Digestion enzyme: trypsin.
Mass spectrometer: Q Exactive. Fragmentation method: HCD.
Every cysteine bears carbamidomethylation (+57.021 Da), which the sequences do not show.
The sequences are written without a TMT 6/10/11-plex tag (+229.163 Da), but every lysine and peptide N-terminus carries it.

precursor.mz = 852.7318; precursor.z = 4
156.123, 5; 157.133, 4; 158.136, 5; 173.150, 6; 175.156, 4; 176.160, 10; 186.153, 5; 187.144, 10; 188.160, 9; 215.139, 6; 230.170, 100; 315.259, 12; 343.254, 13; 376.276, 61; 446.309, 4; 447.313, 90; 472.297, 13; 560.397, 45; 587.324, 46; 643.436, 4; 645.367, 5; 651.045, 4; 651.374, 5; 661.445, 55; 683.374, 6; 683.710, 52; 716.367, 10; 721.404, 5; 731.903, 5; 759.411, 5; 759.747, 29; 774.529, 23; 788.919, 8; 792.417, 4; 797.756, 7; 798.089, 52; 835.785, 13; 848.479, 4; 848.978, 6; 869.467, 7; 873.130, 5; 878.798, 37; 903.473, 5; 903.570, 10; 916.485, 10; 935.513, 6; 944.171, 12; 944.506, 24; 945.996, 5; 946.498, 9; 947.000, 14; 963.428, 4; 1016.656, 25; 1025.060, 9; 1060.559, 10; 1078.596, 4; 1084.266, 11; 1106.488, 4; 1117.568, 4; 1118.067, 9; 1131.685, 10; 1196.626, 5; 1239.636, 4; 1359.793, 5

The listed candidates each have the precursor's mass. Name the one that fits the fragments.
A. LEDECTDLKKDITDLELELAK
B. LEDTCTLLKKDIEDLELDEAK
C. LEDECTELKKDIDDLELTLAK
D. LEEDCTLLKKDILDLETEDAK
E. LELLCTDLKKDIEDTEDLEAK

Select C (LEDECTELKKDIDDLELTLAK).

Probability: 99%
Peak identities: internal-LT-CO 187.144, internal-LT 215.139, whole tag 230.170, a_1 315.259, b_1 343.254, y_1 376.276, y_2 447.313, b_2 472.297, y_3 560.397, b_3 587.324, y_4-H2O 643.436, b_10+++ 645.367, y_4 661.445, b_11+++ 683.710, b_4 716.367, b_12+++ 721.404, b_13+++ 759.747, y_5 774.529, b_9++ 788.919, b_14+++ 798.089, b_15+++ 835.785, precursor-NH3++++ 848.479, b_16+++ 878.798, y_6 903.570, b_17+++ 916.485, y_7 1016.656, b_11++ 1025.060, b_7 1106.488, y_8 1131.685, b_14++ 1196.626, y_10 1359.793